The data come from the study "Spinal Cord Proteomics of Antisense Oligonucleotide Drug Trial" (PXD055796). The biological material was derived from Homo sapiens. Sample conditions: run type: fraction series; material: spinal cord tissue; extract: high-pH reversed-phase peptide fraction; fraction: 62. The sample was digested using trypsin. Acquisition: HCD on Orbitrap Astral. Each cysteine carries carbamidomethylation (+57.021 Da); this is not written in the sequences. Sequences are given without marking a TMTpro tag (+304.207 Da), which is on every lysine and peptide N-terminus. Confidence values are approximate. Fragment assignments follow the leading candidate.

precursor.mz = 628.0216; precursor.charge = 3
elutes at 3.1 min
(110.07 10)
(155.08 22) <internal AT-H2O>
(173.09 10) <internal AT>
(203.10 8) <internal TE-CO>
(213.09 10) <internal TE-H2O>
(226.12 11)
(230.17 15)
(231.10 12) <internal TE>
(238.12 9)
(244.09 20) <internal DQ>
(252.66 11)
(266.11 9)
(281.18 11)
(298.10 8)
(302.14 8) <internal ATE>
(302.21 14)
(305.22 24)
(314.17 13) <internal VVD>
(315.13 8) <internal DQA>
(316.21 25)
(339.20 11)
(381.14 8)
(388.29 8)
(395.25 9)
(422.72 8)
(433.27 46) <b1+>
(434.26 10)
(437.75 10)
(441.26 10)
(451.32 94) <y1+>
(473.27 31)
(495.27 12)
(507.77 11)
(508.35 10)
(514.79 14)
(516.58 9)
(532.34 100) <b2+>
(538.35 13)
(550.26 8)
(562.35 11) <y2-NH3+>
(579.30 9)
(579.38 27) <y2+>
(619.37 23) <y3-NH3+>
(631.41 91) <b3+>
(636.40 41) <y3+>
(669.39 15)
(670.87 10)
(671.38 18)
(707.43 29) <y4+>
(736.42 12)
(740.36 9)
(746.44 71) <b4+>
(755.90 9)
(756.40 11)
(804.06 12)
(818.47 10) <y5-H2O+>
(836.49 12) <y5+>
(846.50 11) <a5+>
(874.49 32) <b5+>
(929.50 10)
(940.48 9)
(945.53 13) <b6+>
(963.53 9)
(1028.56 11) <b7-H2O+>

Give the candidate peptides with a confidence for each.
QVVDQATEAGQK - near certain

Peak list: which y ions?
y1, y2, y3, y4 and y5.

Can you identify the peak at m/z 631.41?
That peak, m/z 631.41, is b3+: the first 3 residues (QVV), charge 1+.

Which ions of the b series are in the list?
b1, b2, b3, b4, b5 and b6.

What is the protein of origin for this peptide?
Adipogenesis regulatory factor (ADIRF, Q15847), residues 30 to 41.